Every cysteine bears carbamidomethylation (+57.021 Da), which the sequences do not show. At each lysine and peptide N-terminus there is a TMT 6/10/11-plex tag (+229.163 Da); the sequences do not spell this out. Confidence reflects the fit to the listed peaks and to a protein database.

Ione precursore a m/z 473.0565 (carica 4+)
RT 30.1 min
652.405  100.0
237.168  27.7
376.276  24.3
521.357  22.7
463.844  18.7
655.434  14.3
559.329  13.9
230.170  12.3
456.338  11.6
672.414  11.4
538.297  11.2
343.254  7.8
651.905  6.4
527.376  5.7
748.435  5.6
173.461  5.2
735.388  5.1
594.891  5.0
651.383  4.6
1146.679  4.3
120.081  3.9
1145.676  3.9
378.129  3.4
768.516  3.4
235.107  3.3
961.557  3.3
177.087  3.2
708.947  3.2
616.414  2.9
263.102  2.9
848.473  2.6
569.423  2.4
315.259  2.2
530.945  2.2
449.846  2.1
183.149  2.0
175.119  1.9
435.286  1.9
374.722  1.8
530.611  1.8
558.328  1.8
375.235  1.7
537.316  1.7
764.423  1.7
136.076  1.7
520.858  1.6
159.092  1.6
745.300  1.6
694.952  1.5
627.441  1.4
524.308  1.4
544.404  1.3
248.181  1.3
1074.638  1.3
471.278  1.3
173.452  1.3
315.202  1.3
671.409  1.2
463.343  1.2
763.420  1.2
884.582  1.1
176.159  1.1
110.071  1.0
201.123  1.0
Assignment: IIIKN[Deamidated]FDIPK
Conf.: 98%
Mods: deamidation on N5; Error: -2.0 ppm; Explained intensity: 63%; Protein match: Prolactin-inducible protein (PIP, P12273); Protein positions: 35-44; Protein's organism: Homo sapiens
Peak labels: imm(F) (120.08), cleaved tag (230.17), N[Deamidated]F-CO internal (235.11), y2^2+ (237.17), N[Deamidated]F internal (263.10), a1 (315.26), b1 (343.25), y1 (376.28), N[Deamidated]FD internal (378.13), b2 (456.34), b4^2+ (463.84), b5^2+ (521.36), b3 (569.42), b6^2+ (594.89), b7^2+ (652.41), b8^2+ (708.95), KN[Deamidated]FD internal (735.39)

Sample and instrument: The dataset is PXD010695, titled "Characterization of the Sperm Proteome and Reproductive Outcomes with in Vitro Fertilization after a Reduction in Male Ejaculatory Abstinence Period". This sample is of Homo sapiens origin. Sample details: material: sperm from semen; clinical group: normal. Digested with trypsin. MS/MS on Orbitrap Fusion, fragmentation by HCD.